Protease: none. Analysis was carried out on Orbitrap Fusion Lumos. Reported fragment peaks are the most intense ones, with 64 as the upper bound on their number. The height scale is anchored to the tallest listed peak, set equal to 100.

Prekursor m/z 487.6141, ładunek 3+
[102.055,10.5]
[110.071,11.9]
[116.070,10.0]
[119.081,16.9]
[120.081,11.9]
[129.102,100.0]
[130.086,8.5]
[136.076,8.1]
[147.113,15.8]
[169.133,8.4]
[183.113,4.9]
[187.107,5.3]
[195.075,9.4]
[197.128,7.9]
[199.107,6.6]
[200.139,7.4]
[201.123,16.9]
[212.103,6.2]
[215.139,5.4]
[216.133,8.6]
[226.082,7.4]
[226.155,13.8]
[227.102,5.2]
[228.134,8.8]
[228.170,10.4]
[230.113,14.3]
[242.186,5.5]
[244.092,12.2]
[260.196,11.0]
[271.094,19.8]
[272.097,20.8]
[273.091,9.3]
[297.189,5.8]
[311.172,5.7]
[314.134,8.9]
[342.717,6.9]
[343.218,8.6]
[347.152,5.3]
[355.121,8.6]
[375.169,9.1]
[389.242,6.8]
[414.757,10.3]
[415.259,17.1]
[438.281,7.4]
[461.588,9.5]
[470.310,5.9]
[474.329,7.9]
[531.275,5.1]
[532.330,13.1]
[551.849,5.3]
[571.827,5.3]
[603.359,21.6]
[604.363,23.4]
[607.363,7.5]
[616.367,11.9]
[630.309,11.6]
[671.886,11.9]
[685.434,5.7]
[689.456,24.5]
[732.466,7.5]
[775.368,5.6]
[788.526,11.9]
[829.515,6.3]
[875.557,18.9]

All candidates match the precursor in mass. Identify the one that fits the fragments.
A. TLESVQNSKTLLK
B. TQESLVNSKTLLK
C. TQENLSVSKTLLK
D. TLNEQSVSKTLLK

C fits best. b and y ions matched in the spectrum: 5 for A, 7 for B, 10 for C and 8 for D.

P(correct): 99%
Peak labels:
y1 147.113
y2 260.196
y4 474.329
y6 689.456
y7 788.526
y8 875.557
y8^2+ 438.281
y10^2+ 551.849
y11^2+ 616.367
b2 230.113
y1-18 129.102
y1-17 130.086
y2-18 242.186
y11-18^2+ 607.363
y12-17^2+ 671.886
b2-18 212.103
E immonium 102.055